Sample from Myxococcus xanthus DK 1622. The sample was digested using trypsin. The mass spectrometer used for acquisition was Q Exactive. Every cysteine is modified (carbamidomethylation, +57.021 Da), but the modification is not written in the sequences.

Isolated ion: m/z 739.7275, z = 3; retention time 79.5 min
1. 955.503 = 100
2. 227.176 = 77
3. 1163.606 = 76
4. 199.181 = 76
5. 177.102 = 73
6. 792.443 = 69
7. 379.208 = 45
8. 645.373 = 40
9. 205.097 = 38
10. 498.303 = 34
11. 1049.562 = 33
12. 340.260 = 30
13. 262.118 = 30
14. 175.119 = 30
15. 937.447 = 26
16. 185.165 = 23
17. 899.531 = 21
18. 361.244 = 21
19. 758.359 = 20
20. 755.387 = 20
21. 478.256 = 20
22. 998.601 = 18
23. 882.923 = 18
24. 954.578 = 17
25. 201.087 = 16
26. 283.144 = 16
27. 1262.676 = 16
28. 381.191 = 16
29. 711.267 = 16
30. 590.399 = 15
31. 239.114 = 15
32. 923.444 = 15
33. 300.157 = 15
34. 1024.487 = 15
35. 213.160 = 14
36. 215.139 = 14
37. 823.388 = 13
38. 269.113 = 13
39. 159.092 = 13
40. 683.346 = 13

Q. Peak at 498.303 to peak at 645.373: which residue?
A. The gap comes to 147.070. The residue that fits is phenylalanine (F), residue mass 147.068.

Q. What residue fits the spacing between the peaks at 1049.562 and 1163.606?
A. The match is asparagine (N): gap 114.044, residue mass 114.043.

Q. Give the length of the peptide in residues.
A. It contains 19 residues.

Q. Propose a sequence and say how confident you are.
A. LLLIHGTADDNVYFFHTLK
Confidence: 99%
Lower-ranked matches: -

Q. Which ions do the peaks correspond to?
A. a2 (199.181); TL internal (215.139); b2 (227.176); HT internal (239.114); b3 (340.260); y3 (361.244); y7++ (478.256); y4 (498.303); b5 (590.399); y5 (645.373); y6 (792.443); y15++ (882.923); y7 (955.503); b10 (1049.562); b11 (1163.606); b12 (1262.676)